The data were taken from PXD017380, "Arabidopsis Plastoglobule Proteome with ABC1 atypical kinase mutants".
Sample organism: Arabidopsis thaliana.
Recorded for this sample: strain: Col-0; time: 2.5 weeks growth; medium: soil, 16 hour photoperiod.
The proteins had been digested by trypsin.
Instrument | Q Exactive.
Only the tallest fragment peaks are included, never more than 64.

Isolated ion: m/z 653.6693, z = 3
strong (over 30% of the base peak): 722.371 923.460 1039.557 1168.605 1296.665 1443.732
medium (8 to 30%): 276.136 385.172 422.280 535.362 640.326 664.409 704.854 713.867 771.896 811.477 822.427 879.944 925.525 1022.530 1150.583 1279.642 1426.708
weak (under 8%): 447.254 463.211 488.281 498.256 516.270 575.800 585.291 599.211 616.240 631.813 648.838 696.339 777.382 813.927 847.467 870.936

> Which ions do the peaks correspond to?
422.280,y3
535.362,y4
664.409,y5
811.477,y6
925.525,y7
1039.557,y8
1168.605,y9
1296.665,y10
648.838,y10 2+
1443.732,y11
722.371,y11 2+
771.896,y12 2+
822.427,y13 2+
879.944,y14 2+
923.460,y15 2+
516.270,b5
1022.530,y8-NH3
1150.583,y9-H2O
575.800,y9-H2O 2+
1279.642,y10-NH3
640.326,y10-NH3 2+
1426.708,y11-NH3
713.867,y11-NH3 2+
813.927,y13-NH3 2+
870.936,y14-H2O 2+
498.256,b5-H2O
276.136,int FQ

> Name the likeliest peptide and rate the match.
{"LSDTVFQENNFELFKK": "99%"}

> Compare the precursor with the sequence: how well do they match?
By calculation the m/z is 653.6668, which means an error of +3.8 ppm.